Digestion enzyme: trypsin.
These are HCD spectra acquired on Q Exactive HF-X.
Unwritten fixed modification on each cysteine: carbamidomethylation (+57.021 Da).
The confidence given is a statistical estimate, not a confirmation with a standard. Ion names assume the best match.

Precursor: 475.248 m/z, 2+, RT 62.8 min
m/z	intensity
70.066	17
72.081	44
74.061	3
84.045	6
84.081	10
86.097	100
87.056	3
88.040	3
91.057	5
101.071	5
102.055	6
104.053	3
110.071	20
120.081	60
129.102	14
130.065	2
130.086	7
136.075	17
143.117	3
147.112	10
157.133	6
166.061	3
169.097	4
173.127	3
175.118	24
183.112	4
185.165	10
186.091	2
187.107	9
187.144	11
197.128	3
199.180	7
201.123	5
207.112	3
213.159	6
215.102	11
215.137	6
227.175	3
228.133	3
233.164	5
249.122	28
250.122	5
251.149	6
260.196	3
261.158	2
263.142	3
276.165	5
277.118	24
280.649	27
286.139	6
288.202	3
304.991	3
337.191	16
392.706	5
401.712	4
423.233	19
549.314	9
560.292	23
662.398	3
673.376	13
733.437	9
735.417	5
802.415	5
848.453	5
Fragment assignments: y1 = 175.118; y2 = 276.165; y3 = 423.233; y4 = 560.292; y4 2+ = 280.649; y5 = 673.376; y5 2+ = 337.191; y6 = 802.415; y6 2+ = 401.712; b2 = 277.118; y6-H2O 2+ = 392.706; a2 = 249.122; internal-LH = 251.149; imm. T = 74.061; imm. E-H2O = 84.045; imm. L/I = 86.097; imm. E = 102.055; imm. H = 110.071; imm. F = 120.081
Rank 1: FELHFTR [99%]
Mods: none
Share of listed intensity explained: 57%
Bond coverage: 6 of 6
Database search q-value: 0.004
Precursor neutral mass: 948.481 Da
Specificity: one end was not made by the enzyme